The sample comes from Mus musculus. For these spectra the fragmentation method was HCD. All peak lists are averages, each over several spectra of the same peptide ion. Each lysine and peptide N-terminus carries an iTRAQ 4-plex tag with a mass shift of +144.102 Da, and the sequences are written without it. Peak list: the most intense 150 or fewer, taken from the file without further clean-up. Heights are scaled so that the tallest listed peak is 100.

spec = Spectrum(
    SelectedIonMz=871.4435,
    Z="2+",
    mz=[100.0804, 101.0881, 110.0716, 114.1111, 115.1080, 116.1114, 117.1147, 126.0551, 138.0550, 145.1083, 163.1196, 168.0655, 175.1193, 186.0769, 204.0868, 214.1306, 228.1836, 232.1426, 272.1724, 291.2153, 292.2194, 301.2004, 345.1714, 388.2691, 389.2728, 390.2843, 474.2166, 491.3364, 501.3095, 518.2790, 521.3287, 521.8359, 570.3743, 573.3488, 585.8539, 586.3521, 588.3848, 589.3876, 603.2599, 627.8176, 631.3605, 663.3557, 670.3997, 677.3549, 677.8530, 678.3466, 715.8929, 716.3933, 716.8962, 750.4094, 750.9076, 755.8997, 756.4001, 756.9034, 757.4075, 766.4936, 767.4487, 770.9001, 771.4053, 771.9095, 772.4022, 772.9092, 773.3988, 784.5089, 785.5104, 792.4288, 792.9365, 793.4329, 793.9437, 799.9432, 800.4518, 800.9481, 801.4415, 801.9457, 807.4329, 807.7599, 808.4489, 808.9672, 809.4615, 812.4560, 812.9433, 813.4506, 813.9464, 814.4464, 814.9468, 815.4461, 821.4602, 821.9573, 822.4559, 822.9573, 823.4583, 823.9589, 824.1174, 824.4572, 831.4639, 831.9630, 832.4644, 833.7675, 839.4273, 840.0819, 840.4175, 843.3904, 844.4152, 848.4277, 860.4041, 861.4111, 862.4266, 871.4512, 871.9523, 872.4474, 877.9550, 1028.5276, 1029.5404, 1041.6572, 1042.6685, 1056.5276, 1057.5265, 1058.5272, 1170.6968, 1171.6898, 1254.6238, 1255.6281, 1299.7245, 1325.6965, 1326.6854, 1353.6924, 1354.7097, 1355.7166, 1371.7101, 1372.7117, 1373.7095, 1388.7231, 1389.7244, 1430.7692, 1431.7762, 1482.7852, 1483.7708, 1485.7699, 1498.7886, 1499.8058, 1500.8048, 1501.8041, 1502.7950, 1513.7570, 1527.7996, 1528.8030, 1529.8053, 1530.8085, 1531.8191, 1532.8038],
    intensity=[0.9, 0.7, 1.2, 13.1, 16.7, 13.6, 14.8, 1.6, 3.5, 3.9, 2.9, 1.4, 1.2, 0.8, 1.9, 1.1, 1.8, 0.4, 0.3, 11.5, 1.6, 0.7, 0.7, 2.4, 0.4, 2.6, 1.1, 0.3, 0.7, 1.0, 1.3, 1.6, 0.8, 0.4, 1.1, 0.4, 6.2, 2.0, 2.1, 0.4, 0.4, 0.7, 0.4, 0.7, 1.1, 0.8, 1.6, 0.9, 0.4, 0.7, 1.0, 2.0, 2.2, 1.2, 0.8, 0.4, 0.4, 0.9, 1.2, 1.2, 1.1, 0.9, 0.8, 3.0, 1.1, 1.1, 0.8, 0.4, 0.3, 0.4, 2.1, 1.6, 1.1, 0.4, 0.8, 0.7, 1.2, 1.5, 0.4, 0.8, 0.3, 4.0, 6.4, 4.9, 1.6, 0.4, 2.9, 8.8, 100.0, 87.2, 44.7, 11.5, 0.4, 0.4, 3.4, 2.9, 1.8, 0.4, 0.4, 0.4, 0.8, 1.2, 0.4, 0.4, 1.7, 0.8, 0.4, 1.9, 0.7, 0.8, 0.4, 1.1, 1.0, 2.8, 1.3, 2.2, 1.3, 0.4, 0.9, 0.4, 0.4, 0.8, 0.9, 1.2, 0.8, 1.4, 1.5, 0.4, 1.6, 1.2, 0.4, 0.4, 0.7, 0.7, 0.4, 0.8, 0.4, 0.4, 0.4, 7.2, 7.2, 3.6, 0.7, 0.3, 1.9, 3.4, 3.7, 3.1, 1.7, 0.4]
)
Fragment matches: [(822.4559, "p-H3PO4++"), (822.9573, "p-H3PO4++ M+1"), (823.4583, "p-H3PO4++ M+2"), (115.1080, "reporter ion"), (117.1147, "reporter ion"), (116.1114, "reporter ion"), (114.1111, "reporter ion"), (823.9589, "p-H3PO4++ M+3"), (291.2153, "y1"), (588.3848, "y4"), (145.1083, "cleaved tag"), (784.5089, "y6"), (1041.6572, "y8"), (390.2843, "y2"), (1056.5276, "b8-H3PO4"), (603.2599, "b4-H3PO4"), (589.3876, "y4 M+1"), (871.4512, "p++"), (860.4041, "b6-H3PO4"), (521.8359, "y8++ M+1"), (715.8929, "y11++"), (292.2194, "y1 M+1"), (1354.7097, "b11-H3PO4 M+1"), (1353.6924, "b11-H3PO4"), (1042.6685, "y8 M+1"), (1057.5265, "b8-H3PO4 M+1"), (521.3287, "y8++"), (585.8539, "y9++"), (677.8530, "b11-H3PO4++ M+1"), (785.5104, "y6 M+1"), (474.2166, "b3-H3PO4"), (716.3933, "y11++ M+1"), (1170.6968, "y9"), (678.3466, "b11-H3PO4++ M+2"), (861.4111, "b6-H3PO4 M+1"), (872.4474, "p++ M+2"), (570.3743, "y4-H2O"), (677.3549, "b11-H3PO4++"), (871.9523, "p++ M+1"), (345.1714, "b2-H3PO4"), (1171.6898, "y9 M+1"), (862.4266, "b6-H3PO4 M+2"), (1254.6238, "b10-H3PO4"), (586.3521, "y9++ M+1"), (627.8176, "b10-H3PO4++"), (716.8962, "y11++ M+2"), (1058.5272, "b8-H3PO4 M+2"), (766.4936, "y6-H2O"), (1355.7166, "b11-H3PO4 M+2"), (491.3364, "y3")]
Peptide: S(ph)MEETRPVPTVK (99%)
Mods: phosphorylation on S1; Molecular formula: C66[13C]6H125N18[15N]2O25PS; Theoretical neutral mass: 1740.8725 Da; Share of listed intensity explained: 72%; Source protein: Zinc finger ZZ-type and EF-hand domain-containing protein 1 (Zzef1, Q5SSH7); Position in protein: 1538-1549; Species: Mus musculus; Residues whose order the peaks leave open: M2-E3, T5-R6, P7-V8